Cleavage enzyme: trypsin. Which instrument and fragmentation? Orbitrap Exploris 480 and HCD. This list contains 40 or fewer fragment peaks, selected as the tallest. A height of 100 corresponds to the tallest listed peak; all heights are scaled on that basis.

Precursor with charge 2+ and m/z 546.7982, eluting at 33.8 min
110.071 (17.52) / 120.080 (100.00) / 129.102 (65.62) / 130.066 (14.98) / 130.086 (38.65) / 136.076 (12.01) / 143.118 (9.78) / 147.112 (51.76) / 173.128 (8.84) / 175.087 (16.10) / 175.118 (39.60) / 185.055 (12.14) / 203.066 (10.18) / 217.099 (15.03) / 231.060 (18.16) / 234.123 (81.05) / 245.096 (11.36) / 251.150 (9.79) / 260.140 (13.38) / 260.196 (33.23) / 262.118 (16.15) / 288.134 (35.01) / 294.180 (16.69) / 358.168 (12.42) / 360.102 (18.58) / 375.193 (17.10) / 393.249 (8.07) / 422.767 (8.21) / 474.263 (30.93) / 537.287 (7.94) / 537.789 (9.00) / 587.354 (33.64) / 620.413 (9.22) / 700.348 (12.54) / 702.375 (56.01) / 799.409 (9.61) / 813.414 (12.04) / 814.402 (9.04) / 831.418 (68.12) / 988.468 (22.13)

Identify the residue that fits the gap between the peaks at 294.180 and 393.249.
A difference of 99.069 is observed; it matches valine (V), residue mass 99.068.

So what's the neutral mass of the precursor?
1091.582 Da, which is the difference m/z − 1.00728 multiplied by 2.

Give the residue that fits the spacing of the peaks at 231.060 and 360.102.
A gap of 129.042 fits glutamate (E), residue mass 129.043.

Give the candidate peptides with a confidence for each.
1. DDELKVVFK | 99%

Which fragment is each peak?
147.112 [y1 +K]; 294.180 [y2 +F]; 393.249 [y3 +V]; 620.413 [y5 +KV]; 231.060 [b2 +DD]; 360.102 [b3 +E]; 700.348 [b6 +LKV]; 799.409 [b7 +V]; 129.102 [y1-H2O]; 130.086 [y1-NH3]; 422.767 [y7-H2O²⁺]; 203.066 [a2]; 537.789 [parent-H2O²⁺]; 120.080 [Imm-F]

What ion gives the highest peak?
The ion Imm-F accounts for m/z 120.080: the immonium ion of phenylalanine.

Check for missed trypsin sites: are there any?
1 altogether: after K5.

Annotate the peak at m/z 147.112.
m/z 147.112 = y1; the last residue (K), charge 1+.

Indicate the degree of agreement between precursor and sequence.
Theoretical m/z 546.8004; mass error -4.0 ppm.